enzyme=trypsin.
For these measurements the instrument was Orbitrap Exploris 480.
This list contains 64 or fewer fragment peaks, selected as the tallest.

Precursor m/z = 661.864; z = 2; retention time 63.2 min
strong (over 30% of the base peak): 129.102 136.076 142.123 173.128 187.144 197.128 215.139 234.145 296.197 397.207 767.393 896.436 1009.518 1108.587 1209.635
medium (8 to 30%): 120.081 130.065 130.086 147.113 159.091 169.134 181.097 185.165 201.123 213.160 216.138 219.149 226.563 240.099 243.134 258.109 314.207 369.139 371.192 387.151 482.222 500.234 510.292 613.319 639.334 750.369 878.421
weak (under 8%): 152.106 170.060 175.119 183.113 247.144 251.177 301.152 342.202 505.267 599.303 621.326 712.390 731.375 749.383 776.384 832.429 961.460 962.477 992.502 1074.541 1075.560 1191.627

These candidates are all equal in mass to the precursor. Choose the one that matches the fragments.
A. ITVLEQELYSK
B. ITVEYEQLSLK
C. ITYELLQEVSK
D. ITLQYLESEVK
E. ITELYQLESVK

A: ITVLEQELYSK. Matching b and y ions: 13 for A, 7 for B, 5 for C, 4 for D and 4 for E.

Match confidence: confident, 99%
Fragment ions:
mz,ion
129.102,y1-H2O
130.086,y1-NH3
136.076,imm. Y
147.113,y1
173.128,internal TV-CO
183.113,internal TV-H2O
185.165,internal VL-CO
187.144,a2
197.128,b2-H2O
201.123,internal TV
213.160,internal VL
215.139,b2
234.145,y2
240.099,internal EQ-H2O
243.134,internal LE
258.109,internal EQ
296.197,b3-H2O
314.207,b3
342.202,internal VLE
369.139,internal EQE-H2O
371.192,internal LEQ
387.151,internal EQE
397.207,y3
500.234,internal LEQE
505.267,y8^2
510.292,y4
621.326,y5-H2O
639.334,y5
749.383,y6-H2O
750.369,y6-NH3
767.393,y6
878.421,y7-H2O
896.436,y7
992.502,y8-NH3
1009.518,y8
1108.587,y9
1191.627,y10-H2O
1209.635,y10